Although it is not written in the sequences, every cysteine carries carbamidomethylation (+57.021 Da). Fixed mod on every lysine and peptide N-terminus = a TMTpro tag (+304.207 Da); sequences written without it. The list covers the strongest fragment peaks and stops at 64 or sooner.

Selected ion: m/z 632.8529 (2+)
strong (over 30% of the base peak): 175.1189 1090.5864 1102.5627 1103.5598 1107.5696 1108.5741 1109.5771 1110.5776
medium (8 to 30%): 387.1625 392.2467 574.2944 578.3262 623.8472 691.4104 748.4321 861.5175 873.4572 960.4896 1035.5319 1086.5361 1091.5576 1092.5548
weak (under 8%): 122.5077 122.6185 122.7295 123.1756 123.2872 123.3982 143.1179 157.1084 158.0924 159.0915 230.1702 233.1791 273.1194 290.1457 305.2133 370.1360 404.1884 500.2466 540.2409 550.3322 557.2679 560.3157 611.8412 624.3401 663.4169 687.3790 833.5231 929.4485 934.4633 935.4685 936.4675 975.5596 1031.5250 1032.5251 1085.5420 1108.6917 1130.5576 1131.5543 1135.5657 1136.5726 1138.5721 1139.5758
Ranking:
  SWIGLNDR - 99%
Mods: only the fixed ones
Precursor error: +1.3 ppm
Explained intensity: 35%
Cleavages seen: 7 of 7
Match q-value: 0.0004
From protein: Neurocan core protein (Ncan, P55066)
Position in protein: 1095-1102
Peak annotations: 157.1084: y1-18, 158.0924: y1-17, 159.0915: imm. W, 175.1189: y1, 273.1194: y2-17, 290.1457: y2, 305.2133: tag ion, 387.1625: y3-17, 392.2467: b1, 404.1884: y3, 500.2466: y4-17, 550.3322: a2, 557.2679: y5-17, 560.3157: b2-18, 574.2944: y5, 578.3262: b2, 623.8472: p-18(2+), 624.3401: p-17(2+), 663.4169: a3, 687.3790: y6, 691.4104: b3, 748.4321: b4, 833.5231: a5, 861.5175: b5, 873.4572: y7, 975.5596: b6, 1090.5864: b7

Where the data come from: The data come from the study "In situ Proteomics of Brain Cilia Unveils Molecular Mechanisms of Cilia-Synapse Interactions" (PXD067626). Organism of origin: Mus musculus. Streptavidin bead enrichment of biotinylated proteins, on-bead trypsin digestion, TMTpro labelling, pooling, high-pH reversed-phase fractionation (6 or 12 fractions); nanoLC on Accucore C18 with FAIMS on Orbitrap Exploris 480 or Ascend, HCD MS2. Sample details: extract: streptavidin-enriched biotinylated proteins; fraction: fraction 9. The sample was digested using trypsin. Fragmentation type: HCD.